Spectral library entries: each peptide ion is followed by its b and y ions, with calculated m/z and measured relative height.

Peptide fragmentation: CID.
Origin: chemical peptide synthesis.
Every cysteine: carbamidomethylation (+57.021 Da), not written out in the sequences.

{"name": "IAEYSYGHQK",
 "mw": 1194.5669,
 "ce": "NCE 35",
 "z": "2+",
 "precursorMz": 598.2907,
 "mz_values": [185.128,275.171,314.171,316.661,360.177,412.230,441.709,461.209,469.252,477.234,506.230,525.238,541.749,564.266,632.315,719.347,727.330,784.351,882.410,921.410,1011.453,1049.469,1082.490],
 "intensity_values": [18,16,25,1,3,10,13,1,36,9,76,1,100,4,42,95,3,2,88,33,64,13,15],
 "annotation": ["b2+","y2+","b3+","y5++","y6++","y3+","y7++","b8++","y4+","b4+","y8++","b9++","y9++","b5+","y5+","y6+","b6+","b7+","y7+","b8+","y8+","b9+","y9+"]}

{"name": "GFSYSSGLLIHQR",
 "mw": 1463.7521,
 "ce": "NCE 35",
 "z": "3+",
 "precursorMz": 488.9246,
 "mz_values": [175.119,205.097,220.622,277.164,292.129,303.178,333.706,390.248,418.759,440.236,455.193,462.275,505.791,542.225,553.320,581.798,587.322,629.257,630.838,645.828,666.405,686.278,704.373,779.489,799.362,836.510,912.446,923.542,1010.574,1025.530,1173.637],
 "intensity_values": [1,9,1,1,3,1,1,1,2,3,1,5,19,1,1,1,16,1,100,1,1,1,1,1,1,1,1,1,1,1,1],
 "annotation": ["y1+","b2+","y3++","y4++","b3+","y2+","y5++","y6++","y7++","y3+","b4+","y8++","y9++","b5+","y4+","b11++","y10++","b6+","y11++","b12++","y5+","b7+","y12++","y6+","b8+","y7+","b9+","y8+","y9+","b10+","y10+"]}

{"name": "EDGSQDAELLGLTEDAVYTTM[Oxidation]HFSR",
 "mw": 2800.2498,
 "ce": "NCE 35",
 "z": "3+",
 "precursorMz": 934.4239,
 "mz_values": [262.151,302.098,347.160,389.130,409.219,448.208,517.189,529.740,546.278,579.274,632.216,672.306,693.314,703.253,736.827,787.351,794.361,832.296,843.893,872.404,895.409,945.380,985.488,1050.009,1058.464,1058.472,1085.528,1115.485,1143.041,1157.541,1197.026,1207.071,1228.569,1228.578,1250.587,1270.560,1279.097,1314.076,1329.617,1336.611,1343.605,1458.659,1472.647,1573.686,1573.695,1644.724,1686.779,1743.792,1743.801,1856.885],
 "intensity_values": [1,1,1,1,3,2,2,2,4,6,2,3,2,3,6,31,6,5,24,95,11,1,87,79,26,26,66,2,100,5,1,24,7,7,9,4,13,11,1,2,2,1,1,1,1,1,1,1,1,1],
 "annotation": ["y2+","b3+","y5++","b4+","y3+","y7++","b5+","y8++","y4+","y9++","b6+","y11++","y5+","b7+","y12++","y13++","y6+","b8+","y14++","y15++","y7+","b9+","y17++","y18++","b10+","y8+","y19++","b11+","y20++","y9+","b22++","y21++","b12+","y10+","y22++","b23++","y23++","b24++","b13+","y24++","y11+","b14+","y12+","b15+","y13+","b16+","y14+","b17+","y15+","y16+"]}

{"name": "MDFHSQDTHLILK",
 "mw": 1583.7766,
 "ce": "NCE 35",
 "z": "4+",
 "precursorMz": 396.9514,
 "mz_values": [147.113,187.144,208.479,242.162,243.686,247.075,260.197,266.105,280.504,312.216,323.191,352.201,362.739,367.147,373.281,373.650,394.143,404.842,420.253,431.163,442.536,480.231,481.687,485.253,527.798,531.202,550.217,596.328,606.759,618.234,623.424,663.301,719.843,724.472,727.375,746.293,839.499,861.320,962.367,967.557,1054.589],
 "intensity_values": [1,1,1,1,1,2,1,1,1,1,1,2,22,1,1,1,1,1,1,8,1,4,1,100,4,1,1,2,1,1,1,1,1,1,1,1,1,1,1,1,1],
 "annotation": ["y1+","y3++","y5+++","y6+++","y4++","b2+","y2+","b4++","y7+++","y5++","y8+++","y9+++","y6++","b9+++","y3+","b6++","b3+","b10+++","y7++","b7++","b11+++","b12+++","b8++","y12+++","y9++","b4+","b9++","y10++","b10++","b5+","y5+","b11++","b12++","y6+","y12++","b6+","y7+","b7+","b8+","y8+","y9+"]}

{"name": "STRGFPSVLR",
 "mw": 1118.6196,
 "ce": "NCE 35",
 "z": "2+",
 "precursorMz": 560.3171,
 "mz_values": [175.119,189.087,275.143,286.182,288.203,323.669,345.188,367.185,387.271,388.227,402.210,416.719,466.277,473.261,474.303,516.801,549.278,571.356,646.331,718.425,733.363,775.446,832.431,931.547,945.515],
 "intensity_values": [45,5,1,3,47,1,25,4,7,1,14,9,18,3,11,10,25,87,5,19,12,100,60,1,74],
 "annotation": ["y1+","b2+","b5++","y5++","y2+","b6++","b3+","b7++","y3+","y7++","b4+","b8++","y8++","b9++","y4+","y9++","b5+","y5+","b6+","y6+","b7+","y7+","b8+","y8+","b9+"]}

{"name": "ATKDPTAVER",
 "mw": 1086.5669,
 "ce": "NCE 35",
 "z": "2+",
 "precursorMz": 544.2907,
 "mz_values": [173.092,175.119,257.137,288.161,301.187,304.162,307.661,336.687,343.179,392.714,394.201,403.230,416.214,457.235,458.248,474.267,508.772,575.315,614.314,672.367,685.352,784.420,787.394,913.463,915.489],
 "intensity_values": [2,8,1,1,10,6,1,4,1,5,4,5,40,8,53,7,18,3,4,100,8,3,52,13,9],
 "annotation": ["b2+","y1+","b5++","y5++","b3+","y2+","b6++","y6++","b7++","b8++","y7++","y3+","b4+","b9++","y8++","y4+","y9++","y5+","b6+","y6+","b7+","b8+","y7+","b9+","y8+"]}